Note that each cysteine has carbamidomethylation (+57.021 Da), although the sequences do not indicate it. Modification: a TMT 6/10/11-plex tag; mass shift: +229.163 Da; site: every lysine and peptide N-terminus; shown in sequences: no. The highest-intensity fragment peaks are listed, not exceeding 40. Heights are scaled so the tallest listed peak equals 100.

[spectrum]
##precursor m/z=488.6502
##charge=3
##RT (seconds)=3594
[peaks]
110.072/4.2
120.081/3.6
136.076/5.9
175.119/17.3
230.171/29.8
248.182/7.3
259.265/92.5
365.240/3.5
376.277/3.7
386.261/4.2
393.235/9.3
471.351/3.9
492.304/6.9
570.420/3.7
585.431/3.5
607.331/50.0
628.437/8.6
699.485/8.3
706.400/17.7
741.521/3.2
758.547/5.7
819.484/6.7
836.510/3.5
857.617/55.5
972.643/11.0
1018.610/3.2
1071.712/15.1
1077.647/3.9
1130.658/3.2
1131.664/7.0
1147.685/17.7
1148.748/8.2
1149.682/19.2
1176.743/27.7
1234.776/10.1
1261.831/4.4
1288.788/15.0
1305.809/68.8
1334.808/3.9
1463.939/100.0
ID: YVDVIKLR
Estimated probability: 99%
Alternative assignments: none
Molecular formula: C63[13C]8H120N14[15N]2O16; Theoretical neutral mass: 1462.9277 Da; Mass error: +0.7 ppm; Explained intensity: 57%; Backbone bonds with an ion: 7 of 7; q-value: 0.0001; Protein: Spore coat protein E (cotE, P14016); Measured neutral mass: 1462.929 Da; Order not shown by the fragments: none
Peak annotations: imm(Y) (136.076), y1 (175.119), intact tag (230.171), a1 (365.240), b1 (393.235), b2 (492.304), internal VIK (570.420), b3 (607.331), y3-17 (628.437), b4 (706.400), y4-17 (741.521), y4 (758.547), b5 (819.484), y5 (857.617), y6 (972.643), y7 (1071.712), a6 (1148.748), b6 (1176.743), precursor (1463.939)

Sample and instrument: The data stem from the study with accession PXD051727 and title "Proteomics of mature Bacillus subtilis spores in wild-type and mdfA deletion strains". Material from Bacillus subtilis PY79 was analysed. The sample: strain: PY79; material: mature spores; extract: high pH reversed-phase peptide fraction; fraction: 6. The peptides result from digestion with trypsin. Instrument for these spectra: Orbitrap Fusion.